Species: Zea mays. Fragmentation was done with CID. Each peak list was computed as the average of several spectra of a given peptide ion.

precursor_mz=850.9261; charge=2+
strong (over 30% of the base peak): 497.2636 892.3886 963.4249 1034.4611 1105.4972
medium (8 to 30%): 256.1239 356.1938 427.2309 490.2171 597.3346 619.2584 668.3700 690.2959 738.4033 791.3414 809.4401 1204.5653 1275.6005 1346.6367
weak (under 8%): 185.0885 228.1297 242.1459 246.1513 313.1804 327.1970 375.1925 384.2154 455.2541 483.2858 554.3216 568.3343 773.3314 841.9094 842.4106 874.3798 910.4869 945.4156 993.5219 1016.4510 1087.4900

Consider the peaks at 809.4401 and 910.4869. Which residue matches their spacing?
The spacing comes out at 101.0468. That corresponds to threonine (T), residue mass 101.0477.

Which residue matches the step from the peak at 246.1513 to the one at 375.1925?
The spacing comes out at 129.0412. That corresponds to glutamate (E), residue mass 129.0426.

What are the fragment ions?
y(2) +AR 246.1513
y(3) +E 375.1925
y(4) +D 490.2171
y(5) +E 619.2584
y(6) +A 690.2959
y(7) +T 791.3414
y(8) +T 892.3886
y(9) +A 963.4249
y(10) +A 1034.4611
y(11) +A 1105.4972
y(12) +V 1204.5653
y(13) +A 1275.6005
y(14) +A 1346.6367
b(2) +[Acetyl]-AA 185.0885
b(3) +A 256.1239
b(6) +VAA 497.2636
b(9) +VAA 738.4033
b(10) +A 809.4401
b(11) +T 910.4869
y(7)-H2O 773.3314
y(8)-H2O 874.3798
y(9)-H2O 945.4156
y(10)-H2O 1016.4510
y(11)-H2O 1087.4900
b(12)-H2O 993.5219
a(3) 228.1297
p-H2O(2+) 841.9094
internal AAV 242.1459
internal AAVA 313.1804
p-H2O(2+) iso1 842.4106

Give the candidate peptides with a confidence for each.
1. [Acetyl]-AAAVAAVAAATTAEDEAR [0.99]